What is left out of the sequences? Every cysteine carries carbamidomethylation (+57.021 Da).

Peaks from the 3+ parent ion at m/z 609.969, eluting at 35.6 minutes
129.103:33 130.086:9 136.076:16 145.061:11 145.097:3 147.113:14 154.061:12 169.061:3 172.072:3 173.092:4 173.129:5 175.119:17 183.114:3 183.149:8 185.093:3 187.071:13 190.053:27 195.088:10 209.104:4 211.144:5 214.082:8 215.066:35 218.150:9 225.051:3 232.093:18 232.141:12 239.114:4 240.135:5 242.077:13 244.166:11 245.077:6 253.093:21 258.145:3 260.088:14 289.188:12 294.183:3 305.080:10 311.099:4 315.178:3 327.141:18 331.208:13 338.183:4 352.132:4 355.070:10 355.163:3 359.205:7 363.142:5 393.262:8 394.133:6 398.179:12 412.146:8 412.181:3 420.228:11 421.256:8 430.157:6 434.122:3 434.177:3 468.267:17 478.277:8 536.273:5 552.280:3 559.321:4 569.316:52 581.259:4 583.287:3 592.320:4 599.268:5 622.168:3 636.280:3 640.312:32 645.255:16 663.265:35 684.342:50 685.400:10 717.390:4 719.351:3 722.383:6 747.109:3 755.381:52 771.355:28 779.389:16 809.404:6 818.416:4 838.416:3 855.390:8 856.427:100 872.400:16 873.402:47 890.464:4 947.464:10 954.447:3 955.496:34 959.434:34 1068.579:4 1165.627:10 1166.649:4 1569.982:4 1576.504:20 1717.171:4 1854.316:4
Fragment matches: 175.119 [y1 +R], 232.141 [y2 +G], 331.208 [y3 +V], 468.267 [y4 +H], 569.316 [y5 +T], 684.342 [y6 +D], 755.381 [y7 +A], 856.427 [y8 +T], 955.496 [y9 +V], 1068.579 [y10 +L], 1165.627 [y11 +P], 190.053 [b1 +(+42.01)-M(+15.99)], 305.080 [b2 +D], 434.122 [b3 +E], 663.265 [b5 +KT], 873.402 [b7 +PL], 838.416 [y8-18], 599.268 [b5-64], 645.255 [b5-18], 809.404 [b7-64], 855.390 [b7-18], 145.097 [internal TA-28], 173.092 [internal TA], 183.149 [internal PL-28], 187.071 [internal AD], 211.144 [internal PL], 239.114 [internal TH], 240.135 [internal EK-18], 245.077 [internal DE], 258.145 [internal EK], 338.183 [internal THV]
Best match: (+42.01)-M(+15.99)DEKTPLVTADTHVGR, probability 99%
Modifications: acetylation on the N-terminus and oxidation on M1
Formula: C76H126N22O28S
Bonds covered: 14 of 15
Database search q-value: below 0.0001
From protein: Phosphatidylinositol-4,5-bisphosphate 4-phosphatase (A0A3Q0KD87)
Position in protein: 1-16
Residues whose order the peaks leave open: K4-T5

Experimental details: Biological source: Schistosoma mansoni. Proteins were cut into peptides with trypsin.